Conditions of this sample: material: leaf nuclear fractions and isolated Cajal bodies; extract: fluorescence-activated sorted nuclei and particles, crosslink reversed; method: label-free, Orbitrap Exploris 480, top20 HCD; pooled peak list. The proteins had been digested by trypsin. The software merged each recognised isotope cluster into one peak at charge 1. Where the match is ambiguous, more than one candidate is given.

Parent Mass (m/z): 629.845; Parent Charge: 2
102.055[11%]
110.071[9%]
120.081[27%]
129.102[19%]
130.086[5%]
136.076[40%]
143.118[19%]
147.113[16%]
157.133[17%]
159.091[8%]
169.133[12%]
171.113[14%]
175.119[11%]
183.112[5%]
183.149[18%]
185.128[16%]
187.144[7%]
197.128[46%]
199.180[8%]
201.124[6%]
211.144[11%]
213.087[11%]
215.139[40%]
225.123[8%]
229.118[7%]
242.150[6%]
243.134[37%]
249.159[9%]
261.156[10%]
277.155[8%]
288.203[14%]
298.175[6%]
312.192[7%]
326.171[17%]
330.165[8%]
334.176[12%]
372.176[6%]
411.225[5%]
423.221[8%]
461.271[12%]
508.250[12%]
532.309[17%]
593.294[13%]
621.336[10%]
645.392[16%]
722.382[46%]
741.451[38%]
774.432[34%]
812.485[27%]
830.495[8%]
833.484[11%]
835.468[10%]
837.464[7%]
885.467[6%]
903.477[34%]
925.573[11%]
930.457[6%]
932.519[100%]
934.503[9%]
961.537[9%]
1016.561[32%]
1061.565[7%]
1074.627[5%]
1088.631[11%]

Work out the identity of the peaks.
147.113 [y(1)] | 261.156 [y(2)] | 461.271 [y(4)] | 532.309 [y(5)] | 645.392 [y(6)] | 774.432 [y(7)] | 903.477 [y(8)] | 1016.561 [y(9)] | 243.134 [b(2)] | 129.102 [y(1)-H2O] | 130.086 [y(1)-NH3] | 225.123 [b(2)-H2O] | 102.055 [a(1)] | 215.139 [a(2)] | 621.336 [parent-NH3(2+)] | 372.176 [int LEE]

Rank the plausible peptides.
  ELLEELASLNK (prob. 99%)

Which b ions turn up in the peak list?
b2.

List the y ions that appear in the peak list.
y1, y2, y4, y5, y6, y7, y8 and y9.